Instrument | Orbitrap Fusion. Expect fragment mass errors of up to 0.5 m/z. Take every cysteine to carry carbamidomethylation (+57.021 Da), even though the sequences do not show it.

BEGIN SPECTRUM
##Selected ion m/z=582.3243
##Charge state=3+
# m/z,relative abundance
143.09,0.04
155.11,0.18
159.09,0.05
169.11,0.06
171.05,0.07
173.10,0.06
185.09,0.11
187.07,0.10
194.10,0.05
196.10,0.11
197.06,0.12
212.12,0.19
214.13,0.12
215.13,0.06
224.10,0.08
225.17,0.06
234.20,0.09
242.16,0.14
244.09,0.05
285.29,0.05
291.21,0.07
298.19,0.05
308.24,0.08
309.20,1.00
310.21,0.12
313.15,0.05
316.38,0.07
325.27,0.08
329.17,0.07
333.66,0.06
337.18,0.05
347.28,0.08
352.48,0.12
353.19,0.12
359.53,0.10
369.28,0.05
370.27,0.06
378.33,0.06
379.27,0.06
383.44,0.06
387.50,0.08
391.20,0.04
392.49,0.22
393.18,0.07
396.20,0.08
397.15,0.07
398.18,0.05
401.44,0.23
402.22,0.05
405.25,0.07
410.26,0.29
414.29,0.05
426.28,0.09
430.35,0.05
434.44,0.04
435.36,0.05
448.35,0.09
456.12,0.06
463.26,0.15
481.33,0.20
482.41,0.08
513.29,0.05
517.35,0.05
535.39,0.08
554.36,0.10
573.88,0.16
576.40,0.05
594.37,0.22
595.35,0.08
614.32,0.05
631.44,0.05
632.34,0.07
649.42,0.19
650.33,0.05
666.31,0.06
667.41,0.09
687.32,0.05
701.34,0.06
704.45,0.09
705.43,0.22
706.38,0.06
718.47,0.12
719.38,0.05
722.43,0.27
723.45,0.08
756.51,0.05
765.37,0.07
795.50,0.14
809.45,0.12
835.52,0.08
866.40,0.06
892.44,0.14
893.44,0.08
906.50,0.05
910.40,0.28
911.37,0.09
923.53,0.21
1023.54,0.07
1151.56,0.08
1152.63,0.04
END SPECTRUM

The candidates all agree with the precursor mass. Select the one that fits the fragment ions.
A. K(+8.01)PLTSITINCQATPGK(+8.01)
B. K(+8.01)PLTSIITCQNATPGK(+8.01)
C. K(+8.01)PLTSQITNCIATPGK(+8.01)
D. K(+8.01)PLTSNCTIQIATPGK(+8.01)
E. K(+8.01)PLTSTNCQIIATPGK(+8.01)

D, namely K(+8.01)PLTSNCTIQIATPGK(+8.01). Matches (b and y ions) = 13 for A, 16 for B, 18 for C, 25 for D and 20 for E.

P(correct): 0.99
Explained peaks:
y3 309.20
y4 410.26
b8 910.40
y7 722.43
y6 594.37
y7-NH3 705.43
y5 481.33
y2 212.12
b6 or y12^2 649.42
y1 155.11
y5-H2O 463.26
b8-H2O 892.44
b7 809.45
b2 234.20
y7-H2O 704.45
b4 448.35
b8+i 911.37
b6^2 325.27
b5 535.39
y7+i 723.45
y5+i 482.41
y6+i 595.35
b3 347.28
b10 1151.56
y8 835.52
y4-NH3 393.18
b9 1023.54
y3-H2O 291.21
b6-NH3 632.34
b7^2 405.25
y7-NH3+i 706.38
y14^2 756.51
y2-H2O 194.10
b5-H2O 517.35
b10+i 1152.63